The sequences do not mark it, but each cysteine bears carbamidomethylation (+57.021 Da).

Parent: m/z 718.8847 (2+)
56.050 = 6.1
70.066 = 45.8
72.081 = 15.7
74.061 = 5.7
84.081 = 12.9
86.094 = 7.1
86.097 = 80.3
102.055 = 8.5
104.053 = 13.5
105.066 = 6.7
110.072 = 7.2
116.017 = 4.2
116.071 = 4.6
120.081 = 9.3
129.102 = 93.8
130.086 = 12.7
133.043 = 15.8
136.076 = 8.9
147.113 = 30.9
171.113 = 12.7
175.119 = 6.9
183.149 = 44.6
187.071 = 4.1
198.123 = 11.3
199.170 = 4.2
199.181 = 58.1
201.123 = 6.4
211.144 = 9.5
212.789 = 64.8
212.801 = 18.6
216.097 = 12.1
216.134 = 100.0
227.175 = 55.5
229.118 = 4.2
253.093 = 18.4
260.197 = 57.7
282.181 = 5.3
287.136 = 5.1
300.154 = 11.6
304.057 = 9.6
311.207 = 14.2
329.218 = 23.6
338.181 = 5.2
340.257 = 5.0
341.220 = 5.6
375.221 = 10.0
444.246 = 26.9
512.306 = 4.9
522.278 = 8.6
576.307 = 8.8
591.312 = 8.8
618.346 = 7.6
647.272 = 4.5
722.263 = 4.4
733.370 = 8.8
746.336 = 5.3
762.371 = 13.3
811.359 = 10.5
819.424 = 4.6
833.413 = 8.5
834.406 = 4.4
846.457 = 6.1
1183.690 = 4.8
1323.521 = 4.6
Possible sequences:
- SKIDFLDTAADIK - 99%
Modified residues: none | Matched intensity: 48% | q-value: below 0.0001 | Protein: Phosphoribosylaminoimidazole-succinocarboxamide synthase (CNAG_00143, J9VKS0) | Protein positions: 70-82 | Protein's organism: Cryptococcus neoformans | Observed mass: 1435.755 Da | Residues whose order the peaks leave open: S1-K2, T8-A10
Fragment annotation:
74.061,T immonium
84.081,K-NH3 immonium
86.097,L/I immonium
120.081,F immonium
129.102,y1-H2O
130.086,y1-NH3
147.113,y1
198.123,b2-H2O
216.134,b2
260.197,y2
300.154,internal-ADI
311.207,b3-H2O
329.218,b3
375.221,y3
444.246,b4
591.312,b5
618.346,y6
733.370,y7
819.424,b7
846.457,y8

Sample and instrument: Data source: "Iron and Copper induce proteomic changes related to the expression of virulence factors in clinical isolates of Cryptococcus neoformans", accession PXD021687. organism=Cryptococcus neoformans VNI. Cells were broken by bead beating in lysis buffer and the cytoplasmic extract was cleaned on a concentrator gel. Proteins were reduced, alkylated and digested in-gel with trypsin. Label-free nanoLC-MS/MS was run on an EASY-nLC1000 with a Q Exactive HF. The sample: strain: clinical isolate 2807 (VNI); material: cytoplasmic protein extract of yeast cells; medium: minimal medium. Enzyme used for proteolysis: trypsin. The peptides were measured on Q Exactive HF.